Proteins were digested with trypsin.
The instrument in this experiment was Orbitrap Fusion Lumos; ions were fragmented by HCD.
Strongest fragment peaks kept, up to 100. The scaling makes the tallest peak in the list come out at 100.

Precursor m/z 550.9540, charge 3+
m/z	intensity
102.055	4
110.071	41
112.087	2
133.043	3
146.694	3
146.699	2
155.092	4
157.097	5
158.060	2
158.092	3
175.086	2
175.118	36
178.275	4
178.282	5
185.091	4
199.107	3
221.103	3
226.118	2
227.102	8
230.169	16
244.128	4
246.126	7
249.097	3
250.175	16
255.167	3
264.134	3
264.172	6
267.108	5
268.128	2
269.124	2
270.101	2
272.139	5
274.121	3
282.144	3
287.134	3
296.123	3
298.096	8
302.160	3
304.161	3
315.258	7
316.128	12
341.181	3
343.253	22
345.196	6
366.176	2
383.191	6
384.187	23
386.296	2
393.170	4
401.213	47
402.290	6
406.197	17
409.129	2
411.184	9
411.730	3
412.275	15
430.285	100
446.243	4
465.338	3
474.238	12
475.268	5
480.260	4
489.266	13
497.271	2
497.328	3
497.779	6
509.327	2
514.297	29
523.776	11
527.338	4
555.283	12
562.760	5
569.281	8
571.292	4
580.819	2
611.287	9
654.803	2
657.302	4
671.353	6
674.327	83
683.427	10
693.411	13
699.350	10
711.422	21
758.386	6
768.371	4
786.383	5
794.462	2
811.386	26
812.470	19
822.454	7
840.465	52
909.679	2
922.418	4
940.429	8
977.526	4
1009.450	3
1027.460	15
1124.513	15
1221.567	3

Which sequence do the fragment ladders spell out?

From precursor m/z 550.9540 and charge 3+, the neutral mass comes to 1649.840 Da.

From the C-terminus, the y series, with water plus one proton (19.018) as its origin:
y1 175.118: +156.100 = R
y2 304.161: +129.043 = E
y3 401.213: +97.052 = P
y4 514.297: +113.084 = L/I
y5 674.327: +160.030 = C(+57.02)
y6 811.386: +137.059 = H
y7 940.429: +129.043 = E
y8 1027.460: +87.031 = S
y9 1124.513: +97.053 = P
y10 1221.567: +97.054 = P
Remainder from the last y ion to MH+: 429.28 = a gap, perhaps L/I + S, or T + V, after taking off the terminal +229.16

We read the b series from the N-terminus, starting from a proton (1.007):
b1 343.253: +342.246 = L/I with the terminal +229.16
b2 430.285: +87.032 = S
b3 527.338: +97.053 = P
b5 711.422: +184.084 = a gap, perhaps P + S
b6 840.465: +129.043 = E
b7 977.526: +137.061 = H

Sequence matched: [TMT6plex]-LSPPSEHC[Carbamidomethyl]IPER (theoretical mass 1649.840 Da). The mass differences alone cannot distinguish L from I.

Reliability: 0.99
Assigned peaks: 430.285 -> b2, 674.327 -> y5, 840.465 -> b6, 401.213 -> y3, 110.071 -> imm. H, 175.118 -> y1, 514.297 -> y4, 811.386 -> y6, 384.187 -> y3-NH3, 343.253 -> b1, 711.422 -> b5, 812.470 -> a6, 406.197 -> y6++, 230.169 -> cleaved tag, 412.275 -> b2-H2O, 1027.460 -> y8, 1124.513 -> y9, 693.411 -> b5-H2O, 489.266 -> b7++, 683.427 -> a5, 411.184 -> PPSE internal, 611.287 -> y10++, 569.281 -> b8++, 227.102 -> PE internal, 298.096 -> HC[Carbamidomethyl] internal, 940.429 -> y7, 246.126 -> C[Carbamidomethyl]I-CO internal, 822.454 -> b6-H2O, 315.258 -> a1, 402.290 -> a2, 267.108 -> EH internal, 562.760 -> y9++, 157.097 -> SP-CO internal, 185.091 -> SP internal, 527.338 -> b3, 102.055 -> imm. E, 977.526 -> b7, 922.418 -> y7-H2O, 480.260 -> b7-H2O++, 657.302 -> y5-NH3, 199.107 -> PE-CO internal, 1009.450 -> y8-H2O, 1221.567 -> y10, 264.134 -> SPP-H2O internal, 282.144 -> SPP internal, 158.092 -> y1-NH3, 274.121 -> C[Carbamidomethyl]I internal, 304.161 -> y2, 287.134 -> y2-NH3, 249.097 -> EH-H2O internal, 133.043 -> imm. C(cam), 509.327 -> b3-H2O, 497.271 -> y4-NH3, 270.101 -> HC[Carbamidomethyl]-CO internal, 112.087 -> imm. R-NH3, 654.803 -> y11++